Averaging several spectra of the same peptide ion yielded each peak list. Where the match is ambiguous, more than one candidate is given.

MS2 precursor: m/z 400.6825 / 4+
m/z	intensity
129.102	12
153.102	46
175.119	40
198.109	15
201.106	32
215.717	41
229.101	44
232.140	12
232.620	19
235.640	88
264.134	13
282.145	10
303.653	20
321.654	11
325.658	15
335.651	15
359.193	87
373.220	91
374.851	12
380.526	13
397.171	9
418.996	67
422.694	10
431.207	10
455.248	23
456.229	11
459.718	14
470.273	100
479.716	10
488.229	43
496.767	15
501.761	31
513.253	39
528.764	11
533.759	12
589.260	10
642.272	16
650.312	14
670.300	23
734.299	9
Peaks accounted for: 175.12 = y1 +R, 232.14 = y2 +G, 456.23 = y4 +SH, 513.25 = y5 +G, 650.31 = y6 +H, 325.66 = y6^2, 431.21 = y8^2 +PN, 459.72 = y9^2 +G, 488.23 = y10^2 +G, 589.26 = y12^2 +SN(+0.98), 229.10 = b2 +PM, 422.69 = y8-17^2, 479.72 = y10-17^2, 201.11 = a2, 264.13 = int PPS-18, 282.15 = int PPS, 397.17 = int PPSN(+0.98)
Candidates, best first: {"PMPPSN(+0.98)GGPNHGSHGR": "confident, 99%"}
PTMs: deamidation on N6
Calculated mass: 1598.7008 Da

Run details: Sample from Escherichia coli. Acquired with HCD fragmentation.